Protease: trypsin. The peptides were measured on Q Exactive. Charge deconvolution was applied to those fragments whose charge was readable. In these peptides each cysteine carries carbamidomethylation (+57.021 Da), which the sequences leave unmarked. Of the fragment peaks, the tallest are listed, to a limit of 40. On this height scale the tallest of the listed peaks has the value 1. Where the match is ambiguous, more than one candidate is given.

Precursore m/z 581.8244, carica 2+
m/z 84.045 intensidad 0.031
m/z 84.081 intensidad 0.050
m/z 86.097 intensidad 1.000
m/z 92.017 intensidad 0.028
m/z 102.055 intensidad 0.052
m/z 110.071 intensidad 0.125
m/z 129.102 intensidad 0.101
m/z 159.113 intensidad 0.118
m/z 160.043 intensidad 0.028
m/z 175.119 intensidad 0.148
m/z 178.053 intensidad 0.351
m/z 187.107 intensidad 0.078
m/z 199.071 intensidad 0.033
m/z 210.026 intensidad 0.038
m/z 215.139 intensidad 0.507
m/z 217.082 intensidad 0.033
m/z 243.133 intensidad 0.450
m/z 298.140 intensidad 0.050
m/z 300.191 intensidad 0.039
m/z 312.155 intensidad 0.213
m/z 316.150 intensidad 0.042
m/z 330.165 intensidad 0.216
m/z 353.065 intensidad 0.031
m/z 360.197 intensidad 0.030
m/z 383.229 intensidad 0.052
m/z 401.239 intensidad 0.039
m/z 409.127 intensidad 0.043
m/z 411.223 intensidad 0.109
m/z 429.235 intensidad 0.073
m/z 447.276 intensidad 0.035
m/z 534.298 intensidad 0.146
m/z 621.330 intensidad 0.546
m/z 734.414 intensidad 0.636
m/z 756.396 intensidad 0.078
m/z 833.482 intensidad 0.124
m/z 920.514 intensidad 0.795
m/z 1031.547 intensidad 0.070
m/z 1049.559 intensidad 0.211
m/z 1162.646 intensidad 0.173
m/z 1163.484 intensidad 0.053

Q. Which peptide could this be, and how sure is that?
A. IESVLSSSGKR - secure, 99%

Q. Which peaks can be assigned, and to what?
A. 86.097 imm. L/I | 920.514 y9 | 734.414 y7 | 621.330 y6 | 215.139 a2 | 243.133 b2 | 330.165 b3 | 312.155 b3-H2O | 1049.559 y10 | 1162.646 p | 175.119 y1 | 534.298 y5 | 833.482 y8 | 159.113 internal-SV-CO | 411.223 b4-H2O | 187.107 internal-SV | 429.235 b4 | 1031.547 y10-H2O | 102.055 imm. E | 298.140 internal-ESV-H2O | 84.081 imm. K-NH3 | 316.150 internal-ESV | 401.239 a4 | 300.191 internal-SVL | 217.082 internal-ES | 199.071 internal-ES-H2O | 84.045 imm. E-H2O

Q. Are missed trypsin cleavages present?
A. 1, located after K10.

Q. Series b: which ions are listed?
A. b2, b3 and b4.